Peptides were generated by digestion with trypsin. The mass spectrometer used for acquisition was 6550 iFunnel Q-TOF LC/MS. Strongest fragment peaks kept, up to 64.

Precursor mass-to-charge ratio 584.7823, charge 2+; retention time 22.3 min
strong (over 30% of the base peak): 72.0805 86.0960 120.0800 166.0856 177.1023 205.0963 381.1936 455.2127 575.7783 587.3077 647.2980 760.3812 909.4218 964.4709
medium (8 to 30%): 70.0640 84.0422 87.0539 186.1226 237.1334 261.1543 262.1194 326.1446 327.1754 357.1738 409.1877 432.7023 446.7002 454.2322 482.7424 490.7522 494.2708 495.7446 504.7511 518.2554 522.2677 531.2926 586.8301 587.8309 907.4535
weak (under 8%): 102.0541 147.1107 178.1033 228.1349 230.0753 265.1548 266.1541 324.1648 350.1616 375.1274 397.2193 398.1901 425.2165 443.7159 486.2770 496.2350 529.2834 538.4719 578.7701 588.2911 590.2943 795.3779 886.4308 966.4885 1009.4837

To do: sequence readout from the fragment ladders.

At charge 2+, a precursor m/z of 584.7823 gives a neutral mass of 1167.550 Da.

y-ion series, C-terminus onward, starting at 19.018 (water plus a proton):
y1 147.1107: +128.0929 = K
y 261.1543: +114.0436 = possibly N, or G + G
y 518.2554: +257.1011 = a gap that fits A + W, or E + Q (order open)
y 647.2980: +129.0426 = E
y 760.3812: +113.0832 = L/I
y 907.4535: +147.0723 = F
y 964.4709: +57.0174 = G
Last y ion to MH+: 204.09 = a gap that fits F + G (order open)

Here is the b series, read from the N-terminus and starting from a proton (1.007):
b2 205.0963: +204.0890 = a gap that fits F + G (order open)
b3 262.1194: +57.0231 = G
b4 409.1877: +147.0683 = F
b5 522.2677: +113.0800 = L/I

Result: [204.0890]GFLE[257.1011][114.0436]K, incomplete where a mass is shown. L = Leu or Ile.

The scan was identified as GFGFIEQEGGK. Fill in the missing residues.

204.0890 = GF (calculated 204.090)
257.1011 = QE (calculated 257.101)
114.0436 = GG (calculated 114.043)
The peptide's calculated mass is 1167.556 Da.

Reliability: high, 99%
Fragment annotation: y_1 at 147.1107 | y_3 at 261.1543 | y_5 at 518.2554 | y_6 at 647.2980 | y_7 at 760.3812 | y_8 at 907.4535 | y_8++ at 454.2322 | y_9 at 964.4709 | y_9++ at 482.7424 | b_2 at 205.0963 | b_3 at 262.1194 | b_4 at 409.1877 | b_5 at 522.2677 | y_2-H2O at 186.1226 | a_2 at 177.1023 | a_4 at 381.1936 | p-H2O++ at 575.7783 | imm(L/I) at 86.0960 | imm(E) at 102.0541 | imm(F) at 120.0800 | a_2 iso1 at 178.1033